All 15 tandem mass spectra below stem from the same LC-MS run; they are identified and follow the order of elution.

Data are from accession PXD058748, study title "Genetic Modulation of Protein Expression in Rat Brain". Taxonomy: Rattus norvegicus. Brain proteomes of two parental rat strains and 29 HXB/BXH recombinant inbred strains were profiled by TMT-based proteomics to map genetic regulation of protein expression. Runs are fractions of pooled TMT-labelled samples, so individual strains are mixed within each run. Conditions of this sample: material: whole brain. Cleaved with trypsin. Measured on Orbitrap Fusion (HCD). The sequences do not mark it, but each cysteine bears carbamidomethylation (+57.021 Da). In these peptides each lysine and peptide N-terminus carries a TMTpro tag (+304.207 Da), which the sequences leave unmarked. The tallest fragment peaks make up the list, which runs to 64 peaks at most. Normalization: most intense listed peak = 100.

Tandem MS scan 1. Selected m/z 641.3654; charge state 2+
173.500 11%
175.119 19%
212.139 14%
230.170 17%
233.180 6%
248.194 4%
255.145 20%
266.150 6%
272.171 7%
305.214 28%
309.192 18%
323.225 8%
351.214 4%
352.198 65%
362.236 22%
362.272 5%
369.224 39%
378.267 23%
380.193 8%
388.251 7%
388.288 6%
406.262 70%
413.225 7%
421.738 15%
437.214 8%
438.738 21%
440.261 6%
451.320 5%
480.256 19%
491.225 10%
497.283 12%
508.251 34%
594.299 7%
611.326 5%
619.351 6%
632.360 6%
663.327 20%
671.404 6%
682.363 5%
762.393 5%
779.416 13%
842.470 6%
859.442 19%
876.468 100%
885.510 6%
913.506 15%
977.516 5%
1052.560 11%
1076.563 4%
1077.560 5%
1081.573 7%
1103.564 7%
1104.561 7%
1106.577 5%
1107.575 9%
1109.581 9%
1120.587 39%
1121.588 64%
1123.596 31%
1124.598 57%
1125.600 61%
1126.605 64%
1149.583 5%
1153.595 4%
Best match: TPPANGAPPR, 0.99
Interpreted peaks:
876.468 y(9)
406.262 b(1)
352.198 y(3)-NH3
369.224 y(3)
508.251 internal-PPANGA
305.214 cleaved tag
378.267 a(1)
438.738 y(9)^2
255.145 y(2)-NH3
859.442 y(9)-NH3
480.256 y(5)-NH3
175.119 y(1)
913.506 b(7)
779.416 y(8)
497.283 y(5)
380.193 internal-PPAN
437.214 internal-PPANG
272.171 y(2)
594.299 y(6)-NH3
632.360 prec-H2O^2
266.150 internal-PPA
671.404 b(4)
885.510 a(7)
842.470 b(6)
440.261 y(4)
611.326 y(6)
682.363 y(7)
762.393 y(8)-NH3
351.214 y(3)-H2O

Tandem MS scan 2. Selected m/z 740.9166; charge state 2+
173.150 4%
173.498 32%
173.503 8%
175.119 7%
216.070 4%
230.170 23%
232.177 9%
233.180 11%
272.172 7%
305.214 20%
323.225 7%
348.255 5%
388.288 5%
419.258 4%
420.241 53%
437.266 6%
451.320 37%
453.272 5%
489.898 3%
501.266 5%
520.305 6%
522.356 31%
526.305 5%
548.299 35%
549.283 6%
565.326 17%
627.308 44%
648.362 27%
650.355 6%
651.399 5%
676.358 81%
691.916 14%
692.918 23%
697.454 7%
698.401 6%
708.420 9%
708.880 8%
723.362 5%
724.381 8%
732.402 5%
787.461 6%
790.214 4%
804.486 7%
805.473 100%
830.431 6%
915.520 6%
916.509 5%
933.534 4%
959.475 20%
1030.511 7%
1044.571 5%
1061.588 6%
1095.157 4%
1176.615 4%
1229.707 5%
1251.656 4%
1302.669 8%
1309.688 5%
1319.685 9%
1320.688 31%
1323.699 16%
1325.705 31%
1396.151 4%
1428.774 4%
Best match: DQQPGEAK, 0.99
Interpreted peaks:
805.473 y(5)
676.358 b(3)
420.241 b(1)
451.320 y(1)
548.299 b(2)
522.356 y(2)
648.362 a(3)
305.214 cleaved tag
959.475 b(6)
708.420 y(4)
1030.511 b(7)
830.431 b(5)
520.305 a(2)
915.520 y(6)-H2O
1061.588 y(7)
787.461 y(5)-H2O
916.509 y(6)-NH3
651.399 y(3)
732.402 prec-NH3^2
1044.571 y(7)-NH3
933.534 y(6)

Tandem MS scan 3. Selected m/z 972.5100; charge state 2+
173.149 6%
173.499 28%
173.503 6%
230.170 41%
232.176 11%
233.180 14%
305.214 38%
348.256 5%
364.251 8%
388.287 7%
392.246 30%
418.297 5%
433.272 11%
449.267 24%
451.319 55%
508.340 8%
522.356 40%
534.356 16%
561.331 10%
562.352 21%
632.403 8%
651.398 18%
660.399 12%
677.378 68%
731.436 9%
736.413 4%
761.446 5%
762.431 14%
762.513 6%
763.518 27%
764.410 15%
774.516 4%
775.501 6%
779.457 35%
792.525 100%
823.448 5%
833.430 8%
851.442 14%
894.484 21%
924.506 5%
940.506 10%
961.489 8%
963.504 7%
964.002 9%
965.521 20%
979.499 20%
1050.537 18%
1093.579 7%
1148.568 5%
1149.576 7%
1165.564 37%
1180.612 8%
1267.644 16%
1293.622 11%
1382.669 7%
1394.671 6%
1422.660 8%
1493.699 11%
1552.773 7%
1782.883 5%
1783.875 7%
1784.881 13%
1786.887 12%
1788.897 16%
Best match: SGIDSSQADQEAK, 0.99
Interpreted peaks:
677.378 b(4)
451.319 y(1)
522.356 y(2)
305.214 cleaved tag
1165.564 b(9)
779.457 y(4)
392.246 b(1)
449.267 b(2)
562.352 b(3)
894.484 y(5)
965.521 y(6)
979.499 b(7)
651.398 y(3)
1050.537 b(8)
1267.644 y(9)
534.356 a(3)
764.410 b(5)
762.431 y(4)-NH3
851.442 b(6)
1293.622 b(10)
1493.699 b(12)
964.002 prec-NH3^2
961.489 b(7)-H2O
364.251 a(1)
1180.612 y(8)
833.430 b(6)-H2O
1422.660 b(11)
1382.669 y(10)
1093.579 y(7)
1552.773 y(12)
963.504 prec-H2O^2
1394.671 a(11)
823.448 a(6)
761.446 y(4)-H2O
736.413 a(5)

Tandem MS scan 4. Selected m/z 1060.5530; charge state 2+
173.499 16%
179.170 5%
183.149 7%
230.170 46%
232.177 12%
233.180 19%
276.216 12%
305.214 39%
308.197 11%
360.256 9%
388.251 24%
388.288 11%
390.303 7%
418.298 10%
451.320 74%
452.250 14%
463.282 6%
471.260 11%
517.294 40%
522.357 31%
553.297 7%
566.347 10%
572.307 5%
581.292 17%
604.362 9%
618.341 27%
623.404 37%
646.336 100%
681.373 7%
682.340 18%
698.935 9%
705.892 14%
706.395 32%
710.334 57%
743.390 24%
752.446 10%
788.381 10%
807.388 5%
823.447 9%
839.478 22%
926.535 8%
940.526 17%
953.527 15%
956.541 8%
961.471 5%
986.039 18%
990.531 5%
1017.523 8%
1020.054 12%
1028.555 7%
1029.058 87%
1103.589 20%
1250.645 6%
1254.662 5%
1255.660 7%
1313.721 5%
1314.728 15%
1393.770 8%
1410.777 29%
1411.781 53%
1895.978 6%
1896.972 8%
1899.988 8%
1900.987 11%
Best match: M(ox)EEPPIYTSETAK, 0.99
Interpreted peaks:
646.336 b(3)-CH4SO
451.320 y(1)
710.334 b(3)
517.294 b(2)-CH4SO
305.214 cleaved tag
623.404 y(3)
522.357 y(2)
1410.777 y(10)
743.390 b(4)-CH4SO
839.478 y(5)
1103.589 y(7)
682.340 a(3)
940.526 y(6)
581.292 b(2)
953.527 b(6)-CH4SO
705.892 y(10)^2
452.250 b(1)
471.260 internal-PPIY
308.197 internal-PPI
752.446 y(4)
1017.523 b(6)
1028.555 prec-CH4SO^2
553.297 a(2)
807.388 b(4)
572.307 internal-PPIYT
1313.721 y(9)

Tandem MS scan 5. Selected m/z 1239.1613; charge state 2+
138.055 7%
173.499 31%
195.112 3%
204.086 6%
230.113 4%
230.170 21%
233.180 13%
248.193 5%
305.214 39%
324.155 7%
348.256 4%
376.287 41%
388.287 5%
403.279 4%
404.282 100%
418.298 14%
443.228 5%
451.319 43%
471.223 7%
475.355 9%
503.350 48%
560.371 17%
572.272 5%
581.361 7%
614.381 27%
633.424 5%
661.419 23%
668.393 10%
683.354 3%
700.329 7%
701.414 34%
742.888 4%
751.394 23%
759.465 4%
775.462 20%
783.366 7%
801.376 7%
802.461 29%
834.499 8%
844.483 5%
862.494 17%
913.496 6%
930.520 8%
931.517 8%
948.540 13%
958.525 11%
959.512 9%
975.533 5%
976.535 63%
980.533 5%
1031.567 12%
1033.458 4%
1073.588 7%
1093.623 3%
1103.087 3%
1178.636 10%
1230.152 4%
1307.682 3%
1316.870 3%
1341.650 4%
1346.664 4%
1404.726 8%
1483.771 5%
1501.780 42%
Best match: VVGTNSNPPEFTQTSYK, 0.99
Interpreted peaks:
404.282 b(1)
976.535 b(7)
503.350 b(2)
451.319 y(1)
1501.780 y(10)
376.287 a(1)
305.214 cleaved tag
701.414 y(3)
802.461 y(4)
614.381 y(2)
751.394 y(10)^2
661.419 b(4)
775.462 b(5)
560.371 b(3)
862.494 b(6)
948.540 a(7)
1031.567 y(6)
958.525 b(7)-H2O
1178.636 y(7)
475.355 a(2)
959.512 b(7)-NH3
1404.726 y(9)
834.499 a(6)
931.517 y(5) 13C
930.520 y(5)
471.223 internal-PPEF
324.155 internal-PPE
700.329 internal-PPEFTQ
1073.588 b(8)
913.496 y(5)-NH3
633.424 a(4)
1483.771 y(10)-H2O
572.272 internal-PPEFT
844.483 b(6)-H2O
1230.152 prec-H2O^2
742.888 y(10)-NH3^2
230.113 internal-TQ
1307.682 y(8)
195.112 internal-PP

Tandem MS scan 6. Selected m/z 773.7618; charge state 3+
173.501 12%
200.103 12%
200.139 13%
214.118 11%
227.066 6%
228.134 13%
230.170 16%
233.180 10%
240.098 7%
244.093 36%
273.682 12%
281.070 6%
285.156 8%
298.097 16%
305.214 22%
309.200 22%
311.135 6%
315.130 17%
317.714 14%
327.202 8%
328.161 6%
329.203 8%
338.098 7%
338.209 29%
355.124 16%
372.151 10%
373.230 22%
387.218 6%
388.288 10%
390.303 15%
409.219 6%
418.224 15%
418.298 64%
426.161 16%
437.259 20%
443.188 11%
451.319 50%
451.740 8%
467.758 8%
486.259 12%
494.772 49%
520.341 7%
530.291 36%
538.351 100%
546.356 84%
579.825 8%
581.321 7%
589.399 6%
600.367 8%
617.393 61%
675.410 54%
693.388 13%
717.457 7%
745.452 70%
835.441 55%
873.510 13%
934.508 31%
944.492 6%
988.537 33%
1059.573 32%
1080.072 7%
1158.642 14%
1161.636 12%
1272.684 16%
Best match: LQAQQDAVNIVCHSK, 0.99
Interpreted peaks:
538.351 y(2)
546.356 b(2)
745.452 b(4)
418.298 b(1)
617.393 b(3)
835.441 y(4)
675.410 y(3)
451.319 y(1)
244.093 internal-QD
988.537 b(6)
1059.573 b(7)
934.508 y(5)
338.209 y(3)^2
305.214 cleaved tag
315.130 internal-QDA
298.097 internal-CH
1272.684 b(9)
390.303 a(1)
418.224 y(4)^2
1158.642 b(8)
873.510 b(5)
200.139 internal-NI-CO
228.134 internal-NI
200.103 internal-QA
1161.636 y(7)
443.188 internal-AQQD
214.118 internal-VN
372.151 internal-QQD
329.203 y(3)-H2O^2
327.202 internal-VNI
467.758 y(5)^2
285.156 internal-AVN
600.367 b(3)-NH3
581.321 y(7)^2
520.341 y(2)-H2O
717.457 a(4)
589.399 a(3)
409.219 y(4)-H2O^2
328.161 internal-QAQ

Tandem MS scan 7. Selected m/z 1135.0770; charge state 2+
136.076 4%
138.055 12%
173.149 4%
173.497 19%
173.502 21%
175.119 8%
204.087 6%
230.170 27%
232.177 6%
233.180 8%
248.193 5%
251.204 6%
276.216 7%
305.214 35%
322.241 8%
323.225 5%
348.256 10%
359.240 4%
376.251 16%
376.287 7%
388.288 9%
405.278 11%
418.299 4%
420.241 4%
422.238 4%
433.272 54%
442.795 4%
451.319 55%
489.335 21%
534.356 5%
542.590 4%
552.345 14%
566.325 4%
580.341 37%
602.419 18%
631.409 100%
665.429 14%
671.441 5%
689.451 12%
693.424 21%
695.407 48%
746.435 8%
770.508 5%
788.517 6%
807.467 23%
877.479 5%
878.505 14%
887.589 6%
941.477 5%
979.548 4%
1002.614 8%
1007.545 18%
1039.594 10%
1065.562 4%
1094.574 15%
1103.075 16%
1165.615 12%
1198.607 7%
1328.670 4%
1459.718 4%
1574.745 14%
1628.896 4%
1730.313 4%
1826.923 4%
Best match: QFLNAESAYMDPM(ox)K, 0.99
Interpreted peaks:
631.409 y(3)-CH4SO
451.319 y(1)
433.272 b(1)
695.407 y(3)
580.341 b(2)
305.214 cleaved tag
807.467 b(4)
693.424 b(3)
1007.545 b(6)
1103.075 prec-CH4SO^2
1094.574 b(7)
878.505 b(5)
1574.745 b(11)
665.429 a(3)
552.345 a(2)
1165.615 b(8)
405.278 a(1)
746.435 y(4)-CH4SO
1198.607 y(8)-CH4SO
941.477 y(5)
534.356 y(2)-CH4SO
877.479 y(5)-CH4SO
1459.718 b(10)
979.548 a(6)
1328.670 b(9)
136.076 immonium Y

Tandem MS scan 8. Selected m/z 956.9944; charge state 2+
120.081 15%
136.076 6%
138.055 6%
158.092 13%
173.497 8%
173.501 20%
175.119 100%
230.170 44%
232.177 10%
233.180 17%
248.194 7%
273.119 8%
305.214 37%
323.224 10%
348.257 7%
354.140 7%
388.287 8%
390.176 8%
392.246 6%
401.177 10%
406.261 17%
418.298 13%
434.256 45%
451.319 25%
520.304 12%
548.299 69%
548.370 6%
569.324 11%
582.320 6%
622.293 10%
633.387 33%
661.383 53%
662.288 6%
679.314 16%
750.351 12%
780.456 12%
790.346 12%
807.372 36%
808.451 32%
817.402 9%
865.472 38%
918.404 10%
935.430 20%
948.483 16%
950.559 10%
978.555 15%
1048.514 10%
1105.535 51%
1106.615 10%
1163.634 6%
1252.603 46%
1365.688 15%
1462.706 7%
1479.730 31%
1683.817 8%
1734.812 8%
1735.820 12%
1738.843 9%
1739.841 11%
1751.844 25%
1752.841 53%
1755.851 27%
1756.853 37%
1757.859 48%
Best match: ENLFGLQGAGGFQDR, 0.99
Interpreted peaks:
175.119 y(1)
548.299 b(2)
661.383 b(3)
1105.535 y(11)
1252.603 y(12)
434.256 b(1)
865.472 b(5)
305.214 cleaved tag
807.372 y(8)
633.387 a(3)
808.451 b(4)
1479.730 y(14)
935.430 y(9)
406.261 a(1)
679.314 y(6)
948.483 prec-NH3^2
1365.688 y(13)
978.555 b(6)
120.081 immonium F
158.092 y(1)-NH3
520.304 a(2)
780.456 a(4)
790.346 y(8)-NH3
750.351 y(7)
1106.615 b(7)
622.293 y(5)
1048.514 y(10)
401.177 y(3)-NH3
918.404 y(9)-NH3
950.559 a(6)
273.119 y(2)-NH3
390.176 internal-GGFQ
1462.706 y(14)-NH3
662.288 y(6)-NH3
1163.634 b(8)

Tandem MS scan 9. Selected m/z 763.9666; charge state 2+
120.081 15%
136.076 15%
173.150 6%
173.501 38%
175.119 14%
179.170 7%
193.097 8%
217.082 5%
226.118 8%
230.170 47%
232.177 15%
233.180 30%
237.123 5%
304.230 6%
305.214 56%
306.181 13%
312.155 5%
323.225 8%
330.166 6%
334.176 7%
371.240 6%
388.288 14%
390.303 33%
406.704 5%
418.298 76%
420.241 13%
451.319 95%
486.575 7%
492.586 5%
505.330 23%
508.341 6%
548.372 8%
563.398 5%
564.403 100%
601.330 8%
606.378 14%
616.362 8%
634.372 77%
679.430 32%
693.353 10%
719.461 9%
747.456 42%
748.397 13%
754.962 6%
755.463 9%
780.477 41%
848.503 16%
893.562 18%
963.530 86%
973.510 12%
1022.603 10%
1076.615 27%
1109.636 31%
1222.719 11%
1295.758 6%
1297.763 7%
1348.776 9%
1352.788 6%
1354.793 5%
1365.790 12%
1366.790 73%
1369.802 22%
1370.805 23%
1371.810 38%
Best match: LSEITDLK, 0.99
Interpreted peaks:
564.403 y(2)
451.319 y(1)
963.530 b(6)
634.372 b(3)
418.298 b(1)
305.214 cleaved tag
747.456 b(4)
780.477 y(4)
390.303 a(1)
679.430 y(3)
1109.636 y(7)
1076.615 b(7)
505.330 b(2)
893.562 y(5)
848.503 b(5)
606.378 a(3)
1022.603 y(6)
719.461 a(4)
755.463 prec-H2O^2 13C
616.362 b(3)-H2O
330.166 internal-SEI
754.962 prec-H2O^2
312.155 internal-SEI-H2O
217.082 internal-SE

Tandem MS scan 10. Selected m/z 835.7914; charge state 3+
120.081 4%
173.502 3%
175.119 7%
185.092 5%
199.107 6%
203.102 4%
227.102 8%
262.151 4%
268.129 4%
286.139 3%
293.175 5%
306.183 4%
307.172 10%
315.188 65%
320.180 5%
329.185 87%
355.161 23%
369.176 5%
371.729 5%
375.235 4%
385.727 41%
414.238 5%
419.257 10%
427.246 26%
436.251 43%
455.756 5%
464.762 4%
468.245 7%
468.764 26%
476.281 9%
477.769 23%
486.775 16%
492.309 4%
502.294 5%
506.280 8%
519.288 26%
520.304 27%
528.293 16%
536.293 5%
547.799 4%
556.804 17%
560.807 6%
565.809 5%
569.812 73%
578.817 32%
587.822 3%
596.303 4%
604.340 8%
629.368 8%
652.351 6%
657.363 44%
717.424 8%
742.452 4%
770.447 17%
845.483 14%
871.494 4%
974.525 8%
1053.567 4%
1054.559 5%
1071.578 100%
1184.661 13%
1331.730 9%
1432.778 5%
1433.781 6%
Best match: NTHITTTTFIPEQIQTLSR, 0.99
Interpreted peaks:
1071.578 y(9)
329.185 b(3)^2
657.363 b(3)
436.251 b(5)^2
385.727 b(4)^2
578.817 b(8)-H2O^2
520.304 b(2)
427.246 b(5)-H2O^2
355.161 internal-PEQ
477.769 b(6)-H2O^2
770.447 b(4)
486.775 b(6)^2
528.293 b(7)-H2O^2
845.483 y(7)
1184.661 y(10)
419.257 b(1)
1331.730 y(11)
476.281 y(4)
717.424 y(6)
629.368 a(3)
604.340 y(5)
974.525 y(8)
227.102 internal-PE
175.119 y(1)
468.245 internal-IPEQ
652.351 b(9)-H2O^2
1433.781 y(12) 13C
199.107 internal-PE-CO
414.238 y(7)-H2O^2
1432.778 y(12)
536.293 y(9)^2
502.294 b(2)-H2O
320.180 b(3)-H2O^2
1054.559 y(9)-NH3
185.092 internal-TT-H2O
596.303 internal-PEQIQ
203.102 internal-TT
871.494 b(5)
262.151 y(2)
492.309 a(2)
742.452 a(4)
375.235 y(3)
1053.567 y(9)-H2O
120.081 immonium F
587.822 b(8)^2

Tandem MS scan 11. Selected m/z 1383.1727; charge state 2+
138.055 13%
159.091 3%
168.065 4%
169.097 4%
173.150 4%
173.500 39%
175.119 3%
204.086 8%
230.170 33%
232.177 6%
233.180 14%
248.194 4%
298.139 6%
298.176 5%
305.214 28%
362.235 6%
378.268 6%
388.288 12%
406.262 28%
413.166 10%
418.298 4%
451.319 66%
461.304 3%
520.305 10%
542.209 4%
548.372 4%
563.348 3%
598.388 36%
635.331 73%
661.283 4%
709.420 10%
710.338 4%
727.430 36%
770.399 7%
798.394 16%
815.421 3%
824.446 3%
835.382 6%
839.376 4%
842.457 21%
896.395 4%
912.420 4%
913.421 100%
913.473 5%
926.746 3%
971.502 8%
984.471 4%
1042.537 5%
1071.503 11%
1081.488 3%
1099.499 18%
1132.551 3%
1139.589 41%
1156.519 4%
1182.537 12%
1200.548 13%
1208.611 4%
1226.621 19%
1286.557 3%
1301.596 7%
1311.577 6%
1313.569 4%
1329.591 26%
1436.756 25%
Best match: TNDYDWTEPLSPAEDEFK, 0.99
Interpreted peaks:
913.421 b(5)
635.331 b(3)
451.319 y(1)
1139.589 y(7)
727.430 y(3)
598.388 y(2)
406.262 b(1)
305.214 cleaved tag
1329.591 b(8)
1436.756 y(10)
842.457 y(4)
1226.621 y(8)
1099.499 b(6)
798.394 b(4)
1200.548 b(7)
1182.537 b(7)-H2O
1071.503 a(6)
413.166 internal-PAED
709.420 y(3)-H2O
520.305 b(2)
971.502 y(5)
770.399 a(4)
1301.596 a(8)
378.268 a(1)
1311.577 b(8)-H2O
298.139 internal-PAE
1042.537 y(6)
298.176 internal-PLS
542.209 internal-PAEDE
1208.611 y(8)-H2O
169.097 internal-PA
896.395 b(5)-NH3
1081.488 b(6)-H2O
824.446 y(4)-H2O
159.091 immonium W

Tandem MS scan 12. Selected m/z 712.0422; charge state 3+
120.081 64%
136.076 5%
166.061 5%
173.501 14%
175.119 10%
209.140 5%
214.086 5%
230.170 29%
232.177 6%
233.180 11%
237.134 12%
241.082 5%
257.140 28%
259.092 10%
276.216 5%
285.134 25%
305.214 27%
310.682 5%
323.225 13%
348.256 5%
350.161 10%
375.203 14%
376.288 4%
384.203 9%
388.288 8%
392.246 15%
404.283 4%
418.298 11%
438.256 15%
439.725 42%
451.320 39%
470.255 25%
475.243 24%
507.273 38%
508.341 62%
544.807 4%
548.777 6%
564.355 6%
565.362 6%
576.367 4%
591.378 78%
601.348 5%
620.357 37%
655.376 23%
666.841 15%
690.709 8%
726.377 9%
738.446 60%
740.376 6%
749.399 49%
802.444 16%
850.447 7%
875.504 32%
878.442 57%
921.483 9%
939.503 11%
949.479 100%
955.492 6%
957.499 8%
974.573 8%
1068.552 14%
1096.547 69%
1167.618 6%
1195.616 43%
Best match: SDLEEAFVHFM(ox)GK, 0.99
Interpreted peaks:
949.479 b(6)
591.378 y(3)-CH4SO
1096.547 b(7)
120.081 immonium F
508.341 y(2)
738.446 y(4)-CH4SO
878.442 b(5)
749.399 b(4)
1195.616 b(8)
451.320 y(1)
507.273 b(2)
620.357 b(3)
875.504 y(5)-CH4SO
257.140 internal-HF-CO
305.214 cleaved tag
470.255 y(5)^2
285.134 internal-HF
655.376 y(3)
802.444 y(4)
666.841 b(9)^2
392.246 b(1)
438.256 y(5)-CH4SO^2
1068.552 a(7)
237.134 internal-VH
939.503 y(5)
259.092 internal-EE
384.203 internal-FVH
921.483 a(6)
690.709 prec-CH4SO^3
974.573 y(6)-CH4SO
850.447 a(5)
740.376 b(10)^2
1167.618 a(8)
209.140 internal-VH-CO
241.082 internal-EE-H2O

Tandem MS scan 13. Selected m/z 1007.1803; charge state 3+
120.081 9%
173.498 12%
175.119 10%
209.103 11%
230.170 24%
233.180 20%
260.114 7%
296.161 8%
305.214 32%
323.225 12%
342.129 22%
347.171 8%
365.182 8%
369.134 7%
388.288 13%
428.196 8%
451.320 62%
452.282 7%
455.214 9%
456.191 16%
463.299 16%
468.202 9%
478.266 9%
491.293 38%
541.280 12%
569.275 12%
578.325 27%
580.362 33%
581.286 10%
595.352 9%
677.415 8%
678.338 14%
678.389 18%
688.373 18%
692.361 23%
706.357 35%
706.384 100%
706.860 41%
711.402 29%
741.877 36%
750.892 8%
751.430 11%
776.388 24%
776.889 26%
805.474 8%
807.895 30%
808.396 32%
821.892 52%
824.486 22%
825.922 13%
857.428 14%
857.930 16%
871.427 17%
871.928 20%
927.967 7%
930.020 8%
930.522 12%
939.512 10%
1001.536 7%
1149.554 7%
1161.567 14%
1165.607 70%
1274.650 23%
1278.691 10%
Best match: WSQPPTCLHACVIPEDIMEK, 0.99
Interpreted peaks:
706.384 b(3)
1165.607 y(7)
451.320 y(1)
821.892 b(11)^2
706.860 b(9)^2 13C
491.293 b(1)
741.877 b(10)^2
706.357 b(9)^2
580.362 y(2)
305.214 cleaved tag
711.402 y(3)
578.325 b(2)
1274.650 b(8)
824.486 y(4)
342.129 internal-PED
871.928 b(12)^2 13C
688.373 b(3)-H2O
678.389 a(3)
871.427 b(12)^2
456.191 internal-PPTC
463.299 a(1)
1161.567 b(7)
569.275 internal-PPTCL
209.103 internal-HA
939.512 y(5)
1278.691 y(8)
468.202 internal-HACV
455.214 internal-IPED
296.161 internal-PPT
1001.536 b(6)
369.134 internal-HAC
927.967 b(13)^2

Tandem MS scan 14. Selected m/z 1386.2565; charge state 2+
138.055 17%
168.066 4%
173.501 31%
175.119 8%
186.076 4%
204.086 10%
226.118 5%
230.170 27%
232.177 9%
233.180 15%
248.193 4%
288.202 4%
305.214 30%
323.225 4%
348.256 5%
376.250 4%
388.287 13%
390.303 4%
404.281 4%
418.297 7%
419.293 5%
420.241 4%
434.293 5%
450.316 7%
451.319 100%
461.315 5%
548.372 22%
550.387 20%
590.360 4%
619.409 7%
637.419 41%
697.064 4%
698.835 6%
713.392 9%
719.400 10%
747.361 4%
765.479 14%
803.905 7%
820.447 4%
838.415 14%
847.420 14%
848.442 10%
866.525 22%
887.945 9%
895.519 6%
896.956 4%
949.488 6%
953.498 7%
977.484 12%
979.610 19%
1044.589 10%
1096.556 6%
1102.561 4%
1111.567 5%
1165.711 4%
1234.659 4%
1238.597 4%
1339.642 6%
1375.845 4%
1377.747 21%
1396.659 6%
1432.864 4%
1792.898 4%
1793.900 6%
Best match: REEEEFNTGPLSVLTQSVK, 0.99
Interpreted peaks:
451.319 y(1)
637.419 y(3)
305.214 cleaved tag
866.525 y(5)
1377.747 prec-NH3^2
550.387 y(2)
979.610 y(6)
847.420 b(12)^2
838.415 b(12)-H2O^2
765.479 y(4)
977.484 b(5)
848.442 b(4)
719.400 b(3)
887.945 b(13)-H2O^2
803.905 b(11)^2
953.498 b(14)^2
619.409 y(3)-H2O
949.488 a(5)
1396.659 b(9)
1339.642 b(8)
698.835 b(9)^2
1793.900 b(13) 13C
461.315 b(1)
1111.567 b(17)^2
434.293 y(1)-NH3
1238.597 b(7)
1792.898 b(13)
820.447 a(4)
1165.711 y(8)
896.956 b(13)^2
1375.845 y(10)
1102.561 b(17)-H2O^2
1432.864 y(11)
590.360 b(2)
747.361 b(10)^2

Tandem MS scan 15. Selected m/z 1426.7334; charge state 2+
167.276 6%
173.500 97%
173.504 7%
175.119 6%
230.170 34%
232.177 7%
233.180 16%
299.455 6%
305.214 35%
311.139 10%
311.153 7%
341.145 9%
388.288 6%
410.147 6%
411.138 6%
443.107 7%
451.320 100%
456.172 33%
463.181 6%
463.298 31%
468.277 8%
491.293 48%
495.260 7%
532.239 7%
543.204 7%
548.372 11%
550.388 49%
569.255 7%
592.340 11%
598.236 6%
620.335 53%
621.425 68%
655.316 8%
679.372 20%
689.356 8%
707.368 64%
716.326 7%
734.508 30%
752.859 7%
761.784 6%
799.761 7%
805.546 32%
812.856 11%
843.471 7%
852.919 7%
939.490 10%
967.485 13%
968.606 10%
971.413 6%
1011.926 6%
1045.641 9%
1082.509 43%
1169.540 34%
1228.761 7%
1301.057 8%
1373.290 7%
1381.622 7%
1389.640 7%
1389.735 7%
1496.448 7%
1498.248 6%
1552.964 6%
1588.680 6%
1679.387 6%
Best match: WESPYDSPDQDLFYAIAVK, 0.99
Interpreted peaks:
451.320 y(1)
621.425 y(3)
707.368 b(3)
620.335 b(2)
550.388 y(2)
491.293 b(1)
1082.509 b(6)
305.214 cleaved tag
1169.540 b(7)
456.172 internal-PDQD
805.546 y(5)
463.298 a(1)
734.508 y(4)
679.372 a(3)
967.485 b(5)
592.340 a(2)
311.139 internal-FY
968.606 y(6)
939.490 a(5)
341.145 internal-PDQ
689.356 b(3)-H2O
569.255 internal-PDQDL
1381.622 b(9)
495.260 internal-LFYA
716.326 internal-PDQDLF
1228.761 y(8)
463.181 internal-SPYD